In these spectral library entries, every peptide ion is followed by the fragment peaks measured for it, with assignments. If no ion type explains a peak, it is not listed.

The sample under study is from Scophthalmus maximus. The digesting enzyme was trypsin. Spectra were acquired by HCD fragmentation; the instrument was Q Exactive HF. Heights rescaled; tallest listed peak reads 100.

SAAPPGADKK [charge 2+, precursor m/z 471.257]
129.102 / 8 <y1-H2O+>
130.086 / 4 <y1-NH3+>
131.082 / 27 <a2+>
141.066 / 2 <b2-H2O+>
141.102 / 11 <internal-AP-CO>
147.113 / 10 <y1+>
159.076 / 72 <b2+>
169.097 / 11 <internal-AP>
212.103 / 2 <b3-H2O+>
230.113 / 26 <b3+>
257.196 / 1 <y2-H2O+>
275.208 / 17 <y2+>
299.172 / 3 <y6-H2O++>
308.176 / 8 <y6++>
323.171 / 1 <internal-APPG>
327.168 / 3 <b4+>
341.144 / 4 <internal-PGAD>
347.698 / 13 <y7-H2O++>
356.703 / 100 <y7++>
392.222 / 17 <y8++>
427.739 / 1 <y9++>
438.198 / 20 <internal-PPGAD>
469.238 / 3 <internal-PGADK>
518.292 / 5 <y5+>
566.295 / 9 <internal-PPGADK>
597.337 / 3 <y6-H2O+>
615.346 / 58 <y6+>
694.388 / 5 <y7-H2O+>
712.399 / 90 <y7+>
783.436 / 17 <y8+>
Confidence: high

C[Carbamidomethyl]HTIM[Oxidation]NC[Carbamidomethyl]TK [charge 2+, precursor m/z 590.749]
110.071 / 15 <Imm-H>
129.102 / 18 <y1-H2O+>
147.113 / 26 <y1+>
298.096 / 100 <b2+>
399.142 / 15 <b3+>
510.734 / 11 <y8++>
558.751 / 42 <precursor-CH4SO++>
581.747 / 47 <precursor-H2O++>
669.267 / 14 <y5+>
782.356 / 25 <y6+>
819.398 / 37 <y7-CH4SO+>
883.391 / 50 <y7+>
Confidence: high

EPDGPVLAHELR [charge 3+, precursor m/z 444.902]
110.071 / 23 <Imm-H>
127.087 / 10 <internal-GP-CO>
155.082 / 17 <internal-GP>
169.134 / 37 <internal-PV-CO>
175.119 / 23 <y1+>
197.129 / 22 <internal-PV>
209.092 / 100 <b2-H2O+>
270.109 / 14 <internal-PDG>
277.656 / 36 <y4++>
284.198 / 10 <internal-VLA>
288.203 / 24 <y2+>
313.175 / 21 <y5++>
324.120 / 10 <b3-H2O+>
369.717 / 44 <y6++>
381.141 / 11 <b4-H2O+>
401.886 / 24 <y11+++>
417.247 / 15 <y3+>
419.252 / 13 <y7++>
467.777 / 40 <y8++>
496.289 / 45 <y9++>
544.797 / 13 <y10-H2O++>
553.801 / 33 <y10++>
554.304 / 65 <y4+>
625.342 / 79 <y5+>
738.426 / 79 <y6+>
837.495 / 18 <y7+>
Confidence: high

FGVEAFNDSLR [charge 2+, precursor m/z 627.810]
120.081 / 55 <Imm-F>
129.102 / 19 <internal-GV-CO>
157.097 / 7 <internal-GV>
173.128 / 11 <internal-SL-CO>
175.119 / 12 <y1+>
177.103 / 7 <a2+>
201.123 / 13 <internal-SL>
205.097 / 46 <b2+>
229.118 / 12 <internal-VE>
286.142 / 5 <internal-GVE>
300.156 / 6 <internal-VEA>
304.166 / 18 <b3+>
357.178 / 5 <internal-GVEA>
375.236 / 14 <y3+>
405.214 / 5 <a4+>
415.199 / 7 <b4-H2O+>
433.211 / 22 <b4+>
490.263 / 9 <y4+>
604.305 / 27 <y5+>
751.373 / 69 <y6+>
822.414 / 100 <y7+>
933.442 / 14 <y8-H2O+>
951.454 / 99 <y8+>
1050.526 / 12 <y9+>
1107.541 / 27 <y10+>
Confidence: high

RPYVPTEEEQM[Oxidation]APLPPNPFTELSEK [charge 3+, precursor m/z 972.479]
120.081 / 11 <Imm-F>
129.102 / 10 <y1-H2O+>
136.075 / 10 <Imm-Y>
147.113 / 7 <y1+>
173.128 / 5 <internal-LS-CO>
183.150 / 8 <internal-PL-CO>
201.123 / 5 <internal-LS>
211.145 / 7 <internal-PL>
516.292 / 23 <b4+>
615.292 / 13 <b10++>
629.819 / 100 <y11++>
679.808 / 7 <b11-H2O++>
680.309 / 9 <b11-H2O++ M+1>
688.811 / 31 <b11++>
724.323 / 25 <b12++>
734.886 / 8 <y13++>
770.407 / 5 <y14++>
829.401 / 6 <b14++>
843.441 / 6 <b7+>
950.484 / 13 <y8+>
1101.523 / 8 <b9+>
1161.577 / 10 <y10+>
1162.580 / 12 <y10+ M+1>
1229.584 / 13 <b10+>
1241.598 / 5 <y11-NH3+>
1258.629 / 67 <y11+>
1331.641 / 5 <y23++>
1376.614 / 6 <b11+>
1447.662 / 19 <b12+>
1468.766 / 36 <y13+>
1539.806 / 5 <y14+>
1657.777 / 16 <b14+>
Confidence: high